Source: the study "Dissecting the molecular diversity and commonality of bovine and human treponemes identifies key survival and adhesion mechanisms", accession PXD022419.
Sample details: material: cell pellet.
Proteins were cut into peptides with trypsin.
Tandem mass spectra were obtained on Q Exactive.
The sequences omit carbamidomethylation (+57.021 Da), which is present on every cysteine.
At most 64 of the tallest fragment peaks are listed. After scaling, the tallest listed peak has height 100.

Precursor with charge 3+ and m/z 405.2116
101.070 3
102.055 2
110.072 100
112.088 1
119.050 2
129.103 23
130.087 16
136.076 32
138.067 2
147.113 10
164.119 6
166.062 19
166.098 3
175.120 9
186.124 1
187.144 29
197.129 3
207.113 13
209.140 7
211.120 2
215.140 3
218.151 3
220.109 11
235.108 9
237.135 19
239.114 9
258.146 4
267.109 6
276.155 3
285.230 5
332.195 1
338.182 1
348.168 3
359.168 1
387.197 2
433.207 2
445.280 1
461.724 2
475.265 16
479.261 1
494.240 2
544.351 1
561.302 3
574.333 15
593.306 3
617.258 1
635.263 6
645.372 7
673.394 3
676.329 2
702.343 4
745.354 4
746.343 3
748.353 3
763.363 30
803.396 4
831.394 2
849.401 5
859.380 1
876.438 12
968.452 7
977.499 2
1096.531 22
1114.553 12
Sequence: VHTLSDREEK - 99%
Chemical formula: C50H84N16O19
Monoisotopic mass: 1212.6099 Da
Precursor error: +2.6 ppm
Matched intensity: 59%
Bond coverage: 8 of 9
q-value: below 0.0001
From protein: Oligopeptidase F (pepF, A0A0B7GXV6)
Position in protein: 157-166
Observed mass: 1212.613 Da
Peak identities: imm(E) 102.055 | imm(H) 110.072 | imm(R-NH3) 112.088 | y_1-H2O 129.103 | y_1-NH3 130.087 | y_1 147.113 | internal-TL-CO 187.144 | internal-TL-H2O 197.129 | a_2 209.140 | internal-HT-CO 211.120 | internal-TL 215.140 | b_2 237.135 | internal-HT 239.114 | y_2-H2O 258.146 | y_2 276.155 | b_3 338.182 | internal-SDR 359.168 | y_4 561.302 | y_5 676.329 | y_6-H2O 745.354 | y_6-NH3 746.343 | y_6 763.363 | y_7 876.438 | y_8 977.499 | y_9-H2O 1096.531 | y_9 1114.553
Another precursor seems to contribute: HEVLNAK (2+, m/z 405.73): y_2 218.151 | b_2 267.109 | y_3 332.195 | y_4 445.280 | b_4 479.261 | y_5 544.351 | b_5 593.306 | y_6 673.394